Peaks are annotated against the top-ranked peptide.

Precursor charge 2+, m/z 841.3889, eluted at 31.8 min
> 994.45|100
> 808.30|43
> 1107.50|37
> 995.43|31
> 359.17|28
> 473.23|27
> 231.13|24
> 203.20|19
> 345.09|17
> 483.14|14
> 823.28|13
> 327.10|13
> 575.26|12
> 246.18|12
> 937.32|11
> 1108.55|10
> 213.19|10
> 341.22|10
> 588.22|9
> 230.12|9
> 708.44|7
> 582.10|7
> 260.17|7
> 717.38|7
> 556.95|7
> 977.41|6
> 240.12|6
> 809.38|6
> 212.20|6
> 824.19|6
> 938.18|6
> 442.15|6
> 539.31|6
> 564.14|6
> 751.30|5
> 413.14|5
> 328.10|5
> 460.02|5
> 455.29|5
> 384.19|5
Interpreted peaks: y2 at 246.18; y4 at 473.23; y5 at 588.22; y6 at 751.30; y7 at 808.30; y8 at 937.32; y9 at 994.45; y10 at 1107.50; b2 at 231.13; b4 at 460.02; b5 at 575.26; y4-18 at 455.29; y9-17 at 977.41; b2-18 at 213.19; b4-18 at 442.15; a2 at 203.20; y3-18 or b3-18 at 341.22; y3 or b3 at 359.17; y7 isotope at 809.38; y8 isotope at 938.18; y9 isotope at 995.43; y10 isotope at 1108.55
Top hit: TEQTDIGEGYDNLAR
Certainty: high, 99%
Formula: C69H108N20O29
Calculated monoisotopic mass: 1680.7591 Da
Precursor error: +2.5 ppm
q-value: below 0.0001
Taxon: Bacillus subtilis
Precursor neutral mass: 1680.763 Da
Stretches of unproven order: T1-E2, Q3-T4, N12-L13, A14-R15

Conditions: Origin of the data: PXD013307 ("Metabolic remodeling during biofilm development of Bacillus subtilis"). Material from Bacillus subtilis subsp. subtilis NCIB 3610 = ATCC 6051 = DSM 10 was analysed. Recorded for this sample: strain: NCIB 3610; material: pellicle biofilm cells; time: 32 h. Proteins were digested with trypsin. Peptides were fragmented with HCD. Fragment tolerance: 0.5 m/z.